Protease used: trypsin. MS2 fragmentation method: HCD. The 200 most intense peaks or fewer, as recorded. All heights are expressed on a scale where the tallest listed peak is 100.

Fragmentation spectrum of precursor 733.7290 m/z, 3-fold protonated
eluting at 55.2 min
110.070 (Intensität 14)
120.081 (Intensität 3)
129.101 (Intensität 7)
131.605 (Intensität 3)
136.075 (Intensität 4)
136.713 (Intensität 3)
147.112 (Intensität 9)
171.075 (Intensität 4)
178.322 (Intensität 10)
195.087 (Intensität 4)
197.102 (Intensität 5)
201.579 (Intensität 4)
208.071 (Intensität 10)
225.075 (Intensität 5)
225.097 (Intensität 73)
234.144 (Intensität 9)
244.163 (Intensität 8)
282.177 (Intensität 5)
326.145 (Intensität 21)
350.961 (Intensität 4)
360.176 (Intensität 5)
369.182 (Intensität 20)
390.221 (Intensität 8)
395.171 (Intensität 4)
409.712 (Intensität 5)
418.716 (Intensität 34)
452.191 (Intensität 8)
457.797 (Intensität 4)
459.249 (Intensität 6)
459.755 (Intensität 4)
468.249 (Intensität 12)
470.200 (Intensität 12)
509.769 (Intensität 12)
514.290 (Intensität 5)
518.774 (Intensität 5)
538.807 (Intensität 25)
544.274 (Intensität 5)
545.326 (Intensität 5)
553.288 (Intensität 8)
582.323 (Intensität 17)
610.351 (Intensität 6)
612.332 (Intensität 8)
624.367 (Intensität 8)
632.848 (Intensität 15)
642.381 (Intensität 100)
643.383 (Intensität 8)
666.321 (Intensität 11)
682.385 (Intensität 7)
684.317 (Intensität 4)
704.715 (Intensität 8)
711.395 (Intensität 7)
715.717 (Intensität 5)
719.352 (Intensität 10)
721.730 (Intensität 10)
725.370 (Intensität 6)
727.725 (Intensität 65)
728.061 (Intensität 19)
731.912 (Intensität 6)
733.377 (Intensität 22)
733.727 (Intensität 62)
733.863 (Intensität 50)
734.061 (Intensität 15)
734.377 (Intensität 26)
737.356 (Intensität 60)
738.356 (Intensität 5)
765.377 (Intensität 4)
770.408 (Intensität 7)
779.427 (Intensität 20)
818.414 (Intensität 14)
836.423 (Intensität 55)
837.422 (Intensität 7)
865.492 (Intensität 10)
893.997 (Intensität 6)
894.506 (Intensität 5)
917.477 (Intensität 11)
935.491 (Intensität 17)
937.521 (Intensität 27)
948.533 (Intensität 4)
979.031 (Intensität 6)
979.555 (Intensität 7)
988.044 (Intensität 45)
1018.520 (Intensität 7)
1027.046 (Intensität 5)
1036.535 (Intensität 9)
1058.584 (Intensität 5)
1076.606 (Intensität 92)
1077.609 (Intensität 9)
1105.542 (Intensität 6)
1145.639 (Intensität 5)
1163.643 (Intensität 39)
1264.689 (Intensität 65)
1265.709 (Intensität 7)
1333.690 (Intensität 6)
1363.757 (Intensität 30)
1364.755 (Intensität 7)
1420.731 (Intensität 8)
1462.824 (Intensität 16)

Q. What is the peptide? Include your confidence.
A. SHTSGPVAVVTSPSLHPPTLSK
Est. probability: 0.99

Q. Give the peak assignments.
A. immonium H (110.070) | y1-H2O (129.101) | y1 (147.112) | a2 (197.102) | b2 (225.097) | y2 (234.144) | b3 (326.145) | b8-H2O++ (360.176) | b8++ (369.182) | y7++ (390.221) | b4-H2O (395.171) | b9-H2O++ (409.712) | b9++ (418.716) | b5-H2O (452.191) | b10-H2O++ (459.249) | b10-H2O++ 13C (459.755) | b10++ (468.249) | b5 (470.200) | b11-H2O++ (509.769) | b11++ (518.774) | y10++ (538.807) | y5 (545.326) | b12-H2O++ (553.288) | y11++ (582.323) | y6-H2O (624.367) | y12++ (632.848) | y6 (642.381) | y6 13C (643.383) | b7 (666.321) | y13++ (682.385) | y21+++ (704.715) | b8-H2O (719.352) | p-H2O+++ (727.725) | p-H2O+++ 13C (728.061) | y14++ (731.912) | p+++ (733.727) | p+++ 13C (734.061) | b8 (737.356) | b8 13C (738.356) | b16-H2O++ (770.408) | b9-H2O (818.414) | b9 (836.423) | b9 13C (837.422) | y17++ (865.492) | y18++ (893.997) | y18++ 13C (894.506) | b10-H2O (917.477) | b10 (935.491) | y19++ (937.521) | y20-H2O++ (979.031) | y9 (979.555) | y20++ (988.044) | b11-H2O (1018.520) | b21++ (1027.046) | b11 (1036.535) | y10-H2O (1058.584) | y10 (1076.606) | y10 13C (1077.609) | y11-H2O (1145.639) | y11 (1163.643) | y12 (1264.689) | y13 (1363.757) | y13 13C (1364.755) | b15 (1420.731) | y14 (1462.824)